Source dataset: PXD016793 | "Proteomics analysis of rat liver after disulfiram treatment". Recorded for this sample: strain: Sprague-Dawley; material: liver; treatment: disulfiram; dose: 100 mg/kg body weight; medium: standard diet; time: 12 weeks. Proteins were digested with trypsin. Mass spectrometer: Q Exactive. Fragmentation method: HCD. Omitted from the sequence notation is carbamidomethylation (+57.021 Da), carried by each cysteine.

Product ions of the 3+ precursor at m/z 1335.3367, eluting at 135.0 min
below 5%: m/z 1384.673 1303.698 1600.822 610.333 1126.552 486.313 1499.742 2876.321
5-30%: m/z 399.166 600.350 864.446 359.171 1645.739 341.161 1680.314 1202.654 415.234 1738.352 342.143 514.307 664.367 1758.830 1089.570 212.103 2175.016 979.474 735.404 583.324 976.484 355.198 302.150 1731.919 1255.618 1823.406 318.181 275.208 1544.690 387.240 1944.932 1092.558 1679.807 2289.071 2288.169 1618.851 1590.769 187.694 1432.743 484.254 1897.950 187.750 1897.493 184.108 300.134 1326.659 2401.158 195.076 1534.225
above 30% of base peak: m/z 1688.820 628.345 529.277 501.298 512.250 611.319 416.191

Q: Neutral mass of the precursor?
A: Take the m/z, subtract 1.00728, multiply what remains by 3, and you get 4002.988 Da.

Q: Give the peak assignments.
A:
- 275.208: y2 +KK
- 501.298: y4 +PE
- 664.367: y5 +Y
- 735.404: y6 +A
- 864.446: y7 +E
- 979.474: y8 +D
- 1092.558: y9 +L
- 1255.618: y10 +Y
- 1384.673: y11 +E
- 1544.690: y12 +C
- 1645.739: y13 +T
- 1758.830: y14 +I
- 1944.932: y16 +SV
- 2175.016: y18 +TE
- 2401.158: y20 +LI
- 1534.225: y26 2+
- 1590.769: y27 2+ +L
- 1688.820: y29 2+ +PV
- 1738.352: y30 2+ +V
- 1823.406: y32 2+ +GL
- 212.103: b2 +NP
- 359.171: b3 +F
- 416.191: b4 +G
- 529.277: b5 +L
- 628.345: b6 +V
- 1680.314: y29-NH3 2+
- 195.076: b2-NH3
- 341.161: b3-H2O
- 342.143: b3-NH3
- 399.166: b4-NH3
- 512.250: b5-NH3
- 610.333: b6-H2O
- 611.319: b6-NH3
- 184.108: a2
- 600.350: a6
- 302.150: int. PFG
- 318.181: int. FGL
- 355.198: int. PEK
- 415.234: int. PFGL

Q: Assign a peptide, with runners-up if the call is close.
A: NPFGLVPVLENTQGHLITESVITCEYLDEAYPEKK
ID confidence: near certain, 99%

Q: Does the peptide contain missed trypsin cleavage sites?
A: missed=1; after K34.

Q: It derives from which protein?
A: Glutathione S-transferase omega-1 (Gsto1, Q9Z339), residues 67 to 101.

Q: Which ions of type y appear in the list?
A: y2, y4, y5, y6, y7, y8, y9, y10, y11, y12, y13, y14, y16, y18, y20, y26, y27, y29, y30 and y32.

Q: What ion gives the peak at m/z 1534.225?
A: m/z 1534.225 is identified as y26 2+, representing the last 26 residues (ENTQGHLITESVITCEYLDEAYPEKK), charge 2+.